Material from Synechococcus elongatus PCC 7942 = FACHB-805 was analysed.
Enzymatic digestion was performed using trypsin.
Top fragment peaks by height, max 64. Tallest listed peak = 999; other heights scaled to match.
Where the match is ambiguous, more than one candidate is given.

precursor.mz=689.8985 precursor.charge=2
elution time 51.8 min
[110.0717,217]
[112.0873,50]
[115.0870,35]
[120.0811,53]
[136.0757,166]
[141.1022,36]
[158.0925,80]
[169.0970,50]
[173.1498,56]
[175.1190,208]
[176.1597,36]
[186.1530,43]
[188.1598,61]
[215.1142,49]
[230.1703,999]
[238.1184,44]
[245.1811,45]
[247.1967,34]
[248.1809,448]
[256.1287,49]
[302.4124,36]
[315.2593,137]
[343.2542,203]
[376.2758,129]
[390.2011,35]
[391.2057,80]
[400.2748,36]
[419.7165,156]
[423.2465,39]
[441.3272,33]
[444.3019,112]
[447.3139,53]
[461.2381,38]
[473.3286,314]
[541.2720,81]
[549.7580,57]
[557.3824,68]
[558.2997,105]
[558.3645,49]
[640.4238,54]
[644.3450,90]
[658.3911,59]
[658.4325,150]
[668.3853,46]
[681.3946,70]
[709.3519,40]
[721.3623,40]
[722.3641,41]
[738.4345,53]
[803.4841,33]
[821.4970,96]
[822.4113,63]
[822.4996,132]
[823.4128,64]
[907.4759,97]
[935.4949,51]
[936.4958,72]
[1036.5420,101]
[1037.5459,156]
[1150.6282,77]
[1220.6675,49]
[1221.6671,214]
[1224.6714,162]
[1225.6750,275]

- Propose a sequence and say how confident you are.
  (tmt)-LTLTYPASAGR
Confidence: very high, 99%
Alternatives: none found

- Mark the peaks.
  immonium R-NH3 112.0873
immonium Y 136.0757
y1-NH3+ 158.0925
y1+ 175.1190
y2-NH3+ 215.1142
whole tag 230.1703
PAS-H2O internal 238.1184
PAS internal 256.1287
a1+ 315.2593
b1+ 343.2542
b2+ 444.3019
y6-NH3+ 541.2720
b3+ 557.3824
y6+ 558.2997
b4-H2O+ 640.4238
b4+ 658.4325
y7+ 721.3623
b5-H2O+ 803.4841
b5+ 821.4970
y8+ 822.4113
y8+ isotope 823.4128
y9+ 935.4949
y10+ 1036.5420

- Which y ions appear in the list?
  y1, y6, y7, y8, y9 and y10.

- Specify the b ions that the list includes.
  b1, b2, b3, b4 and b5.